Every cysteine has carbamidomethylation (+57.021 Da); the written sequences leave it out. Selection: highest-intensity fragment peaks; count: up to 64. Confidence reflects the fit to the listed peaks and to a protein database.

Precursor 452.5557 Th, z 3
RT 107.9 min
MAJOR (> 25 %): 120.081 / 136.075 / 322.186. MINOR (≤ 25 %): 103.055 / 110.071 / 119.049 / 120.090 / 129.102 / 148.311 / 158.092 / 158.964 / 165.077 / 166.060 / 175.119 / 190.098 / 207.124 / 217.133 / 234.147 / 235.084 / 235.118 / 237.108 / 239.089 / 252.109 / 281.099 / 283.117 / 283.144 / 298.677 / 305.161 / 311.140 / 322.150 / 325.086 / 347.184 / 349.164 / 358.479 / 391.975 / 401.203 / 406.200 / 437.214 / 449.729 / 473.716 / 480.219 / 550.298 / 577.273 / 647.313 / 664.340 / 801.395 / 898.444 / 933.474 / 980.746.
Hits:
* FYFPHNLDFR 99%
PTMs: none | Formula: C67H86N16O15 | Matched intensity: 85% | Bond coverage: 8 of 9
Fragment annotation:
immonium F 120.081
immonium Y 136.075
y2 322.186
a2 283.144
immonium H 110.071
y5 664.340
internal-PH 235.118
y6^2+ 401.203
y6 801.395
y7^2+ 449.729
internal-HNLD 480.219
y1 175.119
internal-HN 252.109
internal-PH-28 207.124
y7 898.444
b2 311.140
y1-17 158.092
internal-PHNLD 577.273
y2-17 305.161
y5-17 647.313
internal-PHN 349.164
y3 437.214
y4 550.298

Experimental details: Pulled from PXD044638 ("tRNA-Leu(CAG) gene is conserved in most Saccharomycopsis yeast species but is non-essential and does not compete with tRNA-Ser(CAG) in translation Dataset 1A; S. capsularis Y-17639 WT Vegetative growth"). The sample was taken from Saccharomycopsis capsularis. The study tests whether the conserved tRNA-Leu(CAG) gene in Saccharomycopsis yeasts leads to leucine translation of CUG codons, which are normally read as serine. This dataset holds proteomics of wild-type S. capsularis grown vegetatively on YPD agar, measured as whole cell lysates or pseudo-fractions. Conditions of this sample: strain: NRRL Y-17639; genotype: wild type; material: cells; medium: YPD agar; time: vegetative growth, 3 days. Digest: trypsin. Spectra from Q Exactive, fragmentation method HCD.